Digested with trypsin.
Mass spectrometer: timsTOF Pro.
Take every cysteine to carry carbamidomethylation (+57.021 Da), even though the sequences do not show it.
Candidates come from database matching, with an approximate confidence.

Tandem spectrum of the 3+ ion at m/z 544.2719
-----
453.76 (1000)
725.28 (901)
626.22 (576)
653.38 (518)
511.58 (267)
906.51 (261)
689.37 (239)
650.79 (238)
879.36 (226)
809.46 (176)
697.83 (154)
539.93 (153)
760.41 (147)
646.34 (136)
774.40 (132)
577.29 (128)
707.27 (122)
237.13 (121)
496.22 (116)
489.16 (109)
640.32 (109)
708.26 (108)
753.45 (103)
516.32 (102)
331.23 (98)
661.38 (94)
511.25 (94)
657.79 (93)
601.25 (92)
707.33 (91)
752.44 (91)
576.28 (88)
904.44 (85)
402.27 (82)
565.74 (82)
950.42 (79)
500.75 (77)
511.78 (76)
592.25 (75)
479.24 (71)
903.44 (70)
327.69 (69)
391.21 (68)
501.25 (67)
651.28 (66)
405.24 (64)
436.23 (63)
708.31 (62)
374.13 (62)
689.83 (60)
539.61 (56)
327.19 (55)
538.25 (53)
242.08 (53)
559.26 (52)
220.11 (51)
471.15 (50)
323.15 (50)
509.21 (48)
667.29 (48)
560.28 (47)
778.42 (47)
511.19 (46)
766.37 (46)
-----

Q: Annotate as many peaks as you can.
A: [(331.23, "y3"), (402.27, "y4"), (516.32, "y5"), (653.38, "y6"), (327.19, "y6²⁺"), (752.44, "y7"), (809.46, "y8"), (405.24, "y8²⁺"), (906.51, "y9"), (453.76, "y9²⁺"), (640.32, "y13²⁺"), (697.83, "y14²⁺"), (766.37, "y15²⁺"), (511.25, "y15³⁺"), (237.13, "b2"), (496.22, "b5"), (725.28, "b7"), (879.36, "b9"), (650.79, "b13²⁺"), (707.33, "b14²⁺"), (592.25, "b6-H2O"), (707.27, "b7-H2O"), (708.26, "b7-NH3"), (323.15, "int. HNA"), (374.13, "int. DGSN"), (391.21, "int. PGVH"), (436.23, "int. HNAL")]

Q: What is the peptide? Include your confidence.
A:
1. VHDGSNDPGVHNALAK	confident